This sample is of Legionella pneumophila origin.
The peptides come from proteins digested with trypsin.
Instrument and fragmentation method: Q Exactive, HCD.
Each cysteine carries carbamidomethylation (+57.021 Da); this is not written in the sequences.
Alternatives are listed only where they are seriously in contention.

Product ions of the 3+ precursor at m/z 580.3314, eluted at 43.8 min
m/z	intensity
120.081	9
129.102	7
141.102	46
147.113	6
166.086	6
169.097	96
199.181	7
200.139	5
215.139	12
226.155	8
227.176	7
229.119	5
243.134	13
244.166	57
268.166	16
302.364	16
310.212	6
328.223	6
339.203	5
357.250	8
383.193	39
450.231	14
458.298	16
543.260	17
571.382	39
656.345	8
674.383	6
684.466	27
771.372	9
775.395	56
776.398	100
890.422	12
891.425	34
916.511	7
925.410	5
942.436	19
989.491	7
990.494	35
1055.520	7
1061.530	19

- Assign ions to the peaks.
  147.113 -> y1 +K, 244.166 -> y2 +P, 357.250 -> y3 +L, 458.298 -> y4 +T, 571.382 -> y5 +I, 684.466 -> y6 +L, 339.203 -> b3 +LPQ, 543.260 -> b5 +GM(ox), 656.345 -> b6 +I, 771.372 -> b7 +D, 942.436 -> b9 +GN, 1055.520 -> b10 +L, 129.102 -> y1-H2O, 226.155 -> y2-H2O, 925.410 -> b9-NH3, 310.212 -> int. LIT-H2O, 328.223 -> int. LIT

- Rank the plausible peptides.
  LPQGM(ox)IDGNLLITLPK - 0.99

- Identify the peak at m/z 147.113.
  m/z 147.113 represents y1, namely the last residue (K), charge 1+.

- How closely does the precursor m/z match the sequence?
  Theory gives m/z 580.3306; the error is then +1.4 ppm.

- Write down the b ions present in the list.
  b3, b5, b6, b7, b9 and b10.

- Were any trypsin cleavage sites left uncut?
  Missed sites: 0.